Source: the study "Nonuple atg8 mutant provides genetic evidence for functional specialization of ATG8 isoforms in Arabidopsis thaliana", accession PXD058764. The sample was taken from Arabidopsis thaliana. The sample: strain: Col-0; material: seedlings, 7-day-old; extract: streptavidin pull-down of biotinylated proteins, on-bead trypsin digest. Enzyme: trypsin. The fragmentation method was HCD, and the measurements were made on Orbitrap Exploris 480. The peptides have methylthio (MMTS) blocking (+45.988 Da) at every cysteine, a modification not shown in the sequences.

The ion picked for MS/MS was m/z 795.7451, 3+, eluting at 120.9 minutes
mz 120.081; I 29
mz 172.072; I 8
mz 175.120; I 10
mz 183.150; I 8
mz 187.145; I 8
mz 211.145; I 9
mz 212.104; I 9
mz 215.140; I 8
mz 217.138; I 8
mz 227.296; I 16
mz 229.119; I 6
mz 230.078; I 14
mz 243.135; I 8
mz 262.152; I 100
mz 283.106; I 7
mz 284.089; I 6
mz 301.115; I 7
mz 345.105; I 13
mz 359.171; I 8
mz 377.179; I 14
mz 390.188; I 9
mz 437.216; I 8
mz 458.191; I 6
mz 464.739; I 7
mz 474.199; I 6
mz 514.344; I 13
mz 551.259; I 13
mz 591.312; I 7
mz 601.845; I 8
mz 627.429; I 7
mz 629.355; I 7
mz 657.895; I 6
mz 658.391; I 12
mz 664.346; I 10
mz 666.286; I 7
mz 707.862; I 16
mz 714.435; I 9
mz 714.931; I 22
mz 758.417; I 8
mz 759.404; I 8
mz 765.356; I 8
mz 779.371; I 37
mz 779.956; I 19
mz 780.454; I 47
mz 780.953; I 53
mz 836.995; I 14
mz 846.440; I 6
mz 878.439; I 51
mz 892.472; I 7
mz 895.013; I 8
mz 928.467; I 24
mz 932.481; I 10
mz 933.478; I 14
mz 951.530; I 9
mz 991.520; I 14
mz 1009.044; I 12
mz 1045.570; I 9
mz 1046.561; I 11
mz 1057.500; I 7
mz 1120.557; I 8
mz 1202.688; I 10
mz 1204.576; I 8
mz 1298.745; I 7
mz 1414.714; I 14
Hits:
* LGFGDLASPLPLFEPSDHLGFR 90%
Mods: none; Molecular formula: C112H165N27O31; Calculated monoisotopic mass: 2384.2165 Da; Precursor mass error: -1.3 ppm; Matched intensity: 14%; Bonds covered: 6 of 21; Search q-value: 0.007; Residues the ladder does not order: L1-L10, P11-L12, P15-D17, H18-F21
Annotated peaks: immonium F 120.081; y1 175.120; y8^2+ 464.739; y5 629.355; y12^2+ 707.862; y8 928.467; y9 1057.500; y10 1204.576; y12 1414.714